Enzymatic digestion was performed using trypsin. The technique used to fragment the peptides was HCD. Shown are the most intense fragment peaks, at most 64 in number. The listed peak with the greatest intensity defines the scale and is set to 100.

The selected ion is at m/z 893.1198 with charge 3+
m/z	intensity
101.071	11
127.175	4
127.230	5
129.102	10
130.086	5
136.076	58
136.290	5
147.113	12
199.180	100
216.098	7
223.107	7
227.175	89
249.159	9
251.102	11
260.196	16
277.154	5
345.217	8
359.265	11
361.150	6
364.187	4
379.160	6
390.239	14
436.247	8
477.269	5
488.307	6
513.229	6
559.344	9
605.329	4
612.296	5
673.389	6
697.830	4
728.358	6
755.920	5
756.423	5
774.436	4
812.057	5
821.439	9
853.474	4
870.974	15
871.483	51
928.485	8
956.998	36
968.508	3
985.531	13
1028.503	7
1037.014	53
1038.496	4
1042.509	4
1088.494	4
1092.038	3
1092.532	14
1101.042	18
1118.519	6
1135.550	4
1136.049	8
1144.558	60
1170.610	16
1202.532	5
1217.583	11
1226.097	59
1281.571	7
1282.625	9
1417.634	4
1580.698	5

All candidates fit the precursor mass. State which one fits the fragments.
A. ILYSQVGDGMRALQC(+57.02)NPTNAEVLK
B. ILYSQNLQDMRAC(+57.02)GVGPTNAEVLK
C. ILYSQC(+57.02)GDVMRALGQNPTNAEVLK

Best fit: C

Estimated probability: 99%
Peaks accounted for:
- 147.113: y1
- 260.196: y2
- 359.265: y3
- 488.307: y4
- 559.344: y5
- 673.389: y6
- 774.436: y7
- 871.483: y8
- 436.247: y8(2+)
- 985.531: y9
- 1170.610: y11
- 755.920: y14(2+)
- 821.439: y15(2+)
- 870.974: y16(2+)
- 928.485: y17(2+)
- 956.998: y18(2+)
- 1037.014: y19(2+)
- 1101.042: y20(2+)
- 1144.558: y21(2+)
- 1226.097: y22(2+)
- 1282.625: y23(2+)
- 227.175: b2
- 390.239: b3
- 477.269: b4
- 605.329: b5
- 697.830: b12(2+)
- 129.102: y1-H2O
- 130.086: y1-NH3
- 756.423: y7-H2O
- 853.474: y8-H2O
- 968.508: y9-NH3
- 1028.503: y19-NH3(2+)
- 1092.038: y20-H2O(2+)
- 1092.532: y20-NH3(2+)
- 1135.550: y21-H2O(2+)
- 1136.049: y21-NH3(2+)
- 1217.583: y22-NH3(2+)
- 199.180: a2
- 216.098: int SQ
- 223.107: int YS-CO
- 249.159: int LY-CO
- 251.102: int YS
- 277.154: int LY
- 361.150: int YSQ-H2O
- 364.187: int LYS
- 379.160: int YSQ
- 513.229: int PTNAE
- 612.296: int PTNAEV
- 101.071: immonium Q
- 136.076: immonium Y